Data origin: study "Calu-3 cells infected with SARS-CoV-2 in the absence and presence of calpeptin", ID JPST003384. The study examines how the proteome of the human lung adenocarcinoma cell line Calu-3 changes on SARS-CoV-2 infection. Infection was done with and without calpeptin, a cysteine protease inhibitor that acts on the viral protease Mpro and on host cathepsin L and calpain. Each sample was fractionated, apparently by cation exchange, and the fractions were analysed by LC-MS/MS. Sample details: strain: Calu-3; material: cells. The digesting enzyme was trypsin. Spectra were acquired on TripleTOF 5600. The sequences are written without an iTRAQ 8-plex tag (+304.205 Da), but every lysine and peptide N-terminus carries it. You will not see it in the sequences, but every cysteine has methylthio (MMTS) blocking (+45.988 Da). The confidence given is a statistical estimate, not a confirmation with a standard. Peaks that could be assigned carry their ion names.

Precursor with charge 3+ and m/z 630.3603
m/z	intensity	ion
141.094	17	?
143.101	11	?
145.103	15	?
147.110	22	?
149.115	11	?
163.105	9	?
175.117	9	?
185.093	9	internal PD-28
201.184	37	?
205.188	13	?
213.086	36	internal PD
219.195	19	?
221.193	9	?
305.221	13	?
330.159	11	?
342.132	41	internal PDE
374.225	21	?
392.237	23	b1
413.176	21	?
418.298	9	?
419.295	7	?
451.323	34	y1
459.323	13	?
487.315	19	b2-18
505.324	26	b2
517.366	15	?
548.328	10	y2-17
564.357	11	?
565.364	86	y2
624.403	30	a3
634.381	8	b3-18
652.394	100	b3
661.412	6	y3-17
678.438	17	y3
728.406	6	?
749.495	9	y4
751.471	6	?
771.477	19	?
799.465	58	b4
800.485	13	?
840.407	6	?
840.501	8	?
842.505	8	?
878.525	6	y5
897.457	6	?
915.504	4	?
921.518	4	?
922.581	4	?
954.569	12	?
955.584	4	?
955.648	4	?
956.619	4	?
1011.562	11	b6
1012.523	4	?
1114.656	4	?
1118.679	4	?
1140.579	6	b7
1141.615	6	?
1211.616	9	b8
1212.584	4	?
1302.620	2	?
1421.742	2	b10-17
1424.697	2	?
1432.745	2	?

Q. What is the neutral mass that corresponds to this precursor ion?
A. First m/z − 1.00728, then × 3: 1888.059 Da.

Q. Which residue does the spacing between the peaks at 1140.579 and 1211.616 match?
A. Measured gap 71.037 versus residue mass 71.037: a match to alanine (A).

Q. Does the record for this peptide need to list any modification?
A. No, there is none to report.

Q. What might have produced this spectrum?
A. SLFFPDEAINK, confident

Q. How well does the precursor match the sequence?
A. Taking 630.3591 as the calculated m/z, the error equals +1.8 ppm.